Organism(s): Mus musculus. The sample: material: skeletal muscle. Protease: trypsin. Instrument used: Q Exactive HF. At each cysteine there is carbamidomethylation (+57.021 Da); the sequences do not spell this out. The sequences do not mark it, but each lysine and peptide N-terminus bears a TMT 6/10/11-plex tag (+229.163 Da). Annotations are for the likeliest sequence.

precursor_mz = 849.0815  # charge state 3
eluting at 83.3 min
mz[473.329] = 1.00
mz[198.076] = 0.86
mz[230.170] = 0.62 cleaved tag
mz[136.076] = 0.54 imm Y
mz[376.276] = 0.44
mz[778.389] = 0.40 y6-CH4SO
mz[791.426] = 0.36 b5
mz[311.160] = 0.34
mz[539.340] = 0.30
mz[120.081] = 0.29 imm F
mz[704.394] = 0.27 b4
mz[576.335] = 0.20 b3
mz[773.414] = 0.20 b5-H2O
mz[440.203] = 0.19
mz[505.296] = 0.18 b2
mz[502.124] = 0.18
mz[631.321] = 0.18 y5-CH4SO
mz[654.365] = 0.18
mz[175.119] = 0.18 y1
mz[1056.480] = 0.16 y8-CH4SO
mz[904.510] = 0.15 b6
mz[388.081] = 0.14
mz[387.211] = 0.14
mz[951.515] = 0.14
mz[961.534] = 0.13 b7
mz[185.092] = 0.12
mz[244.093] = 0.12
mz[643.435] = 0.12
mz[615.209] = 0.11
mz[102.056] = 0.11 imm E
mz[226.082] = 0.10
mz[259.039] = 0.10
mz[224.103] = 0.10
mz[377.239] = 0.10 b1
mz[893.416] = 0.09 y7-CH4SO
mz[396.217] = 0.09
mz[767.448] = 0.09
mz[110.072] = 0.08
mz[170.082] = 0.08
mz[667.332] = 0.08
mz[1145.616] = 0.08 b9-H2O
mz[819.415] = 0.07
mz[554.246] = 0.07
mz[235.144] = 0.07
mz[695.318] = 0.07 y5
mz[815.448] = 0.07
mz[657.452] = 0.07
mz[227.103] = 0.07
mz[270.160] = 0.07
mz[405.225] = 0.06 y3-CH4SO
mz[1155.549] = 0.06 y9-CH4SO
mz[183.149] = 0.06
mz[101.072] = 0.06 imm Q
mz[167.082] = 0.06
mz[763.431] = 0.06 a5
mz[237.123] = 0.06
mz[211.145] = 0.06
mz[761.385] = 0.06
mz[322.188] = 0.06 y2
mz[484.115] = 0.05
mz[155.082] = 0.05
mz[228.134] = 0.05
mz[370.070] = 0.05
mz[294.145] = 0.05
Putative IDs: {"FQAQSLGTTYVYDFPEM[Oxidation]FR": "very high, 98%"}
Modified residues: oxidation on M17; Elemental formula: C115[13C]4H170N25[15N]O34S; Explained intensity: 43%; Bonds covered: 10 of 18; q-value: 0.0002; Protein's organism: Mus musculus; Stretches of unproven order: T8-F14, P15-M17